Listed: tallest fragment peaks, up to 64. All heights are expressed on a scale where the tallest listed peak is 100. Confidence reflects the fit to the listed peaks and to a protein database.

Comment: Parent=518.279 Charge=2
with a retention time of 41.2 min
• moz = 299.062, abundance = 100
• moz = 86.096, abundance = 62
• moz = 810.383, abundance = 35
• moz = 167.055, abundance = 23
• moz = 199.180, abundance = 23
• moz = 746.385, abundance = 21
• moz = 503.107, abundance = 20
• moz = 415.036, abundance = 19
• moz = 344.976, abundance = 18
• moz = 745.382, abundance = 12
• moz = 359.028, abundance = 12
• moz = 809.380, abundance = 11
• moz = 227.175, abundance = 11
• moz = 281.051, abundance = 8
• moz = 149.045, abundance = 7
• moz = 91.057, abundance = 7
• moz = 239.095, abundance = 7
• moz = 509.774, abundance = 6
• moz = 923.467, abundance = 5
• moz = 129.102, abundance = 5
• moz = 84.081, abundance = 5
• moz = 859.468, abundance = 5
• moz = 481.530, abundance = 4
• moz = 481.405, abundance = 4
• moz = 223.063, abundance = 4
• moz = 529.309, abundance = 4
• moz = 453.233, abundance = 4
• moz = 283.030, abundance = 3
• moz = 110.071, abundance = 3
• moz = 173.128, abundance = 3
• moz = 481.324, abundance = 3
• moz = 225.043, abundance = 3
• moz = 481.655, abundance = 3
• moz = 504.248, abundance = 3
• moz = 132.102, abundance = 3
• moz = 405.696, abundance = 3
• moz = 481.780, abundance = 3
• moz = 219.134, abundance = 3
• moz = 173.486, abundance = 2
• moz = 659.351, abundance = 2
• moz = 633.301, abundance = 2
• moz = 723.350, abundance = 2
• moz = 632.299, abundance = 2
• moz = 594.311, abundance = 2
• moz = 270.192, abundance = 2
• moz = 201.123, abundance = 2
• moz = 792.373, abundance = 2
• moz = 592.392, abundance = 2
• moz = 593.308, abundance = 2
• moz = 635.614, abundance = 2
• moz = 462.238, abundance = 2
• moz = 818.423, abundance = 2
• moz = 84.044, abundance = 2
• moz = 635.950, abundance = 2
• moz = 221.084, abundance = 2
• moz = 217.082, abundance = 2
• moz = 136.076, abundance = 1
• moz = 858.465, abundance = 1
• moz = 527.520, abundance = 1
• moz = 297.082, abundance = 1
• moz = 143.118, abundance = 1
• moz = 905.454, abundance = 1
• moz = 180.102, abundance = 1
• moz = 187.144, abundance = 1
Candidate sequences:
  ILSEM(ox)RASL [99%]
Calculated monoisotopic mass: 1034.5430 Da
Bonds covered: 5 of 8
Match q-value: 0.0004
Protein match: 2'-5'-oligoadenylate synthase 3 (OAS3, Q9Y6K5)
Residues: 97-105
Organism: Homo sapiens
Measured neutral mass: 1034.543 Da
Assigned peaks:
  84.044 imm E-H2O
  86.096 imm L/I
  132.102 y1
  199.180 a2
  201.123 y2-H2O
  219.134 y2
  227.175 b2
  529.309 y5-CH4SO
  593.308 y5
  745.382 y7-CH4SO
  746.385 b6
  809.380 y7
  858.465 y8-CH4SO

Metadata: The analysed material came from Homo sapiens. Sample details: run type: fraction series; strain: SK-N-MC expressing HLA-A*02:01; material: cells; health: Ewing sarcoma; treatment: interferon gamma; dose: 100 IU/mL; time: 24 h; extract: HLA class I peptides (bb7.2 immunoprecipitation); fraction: 10. The peptides went into the measurement without being digested by a protease. Recorded with HCD fragmentation (instrument: Orbitrap Fusion).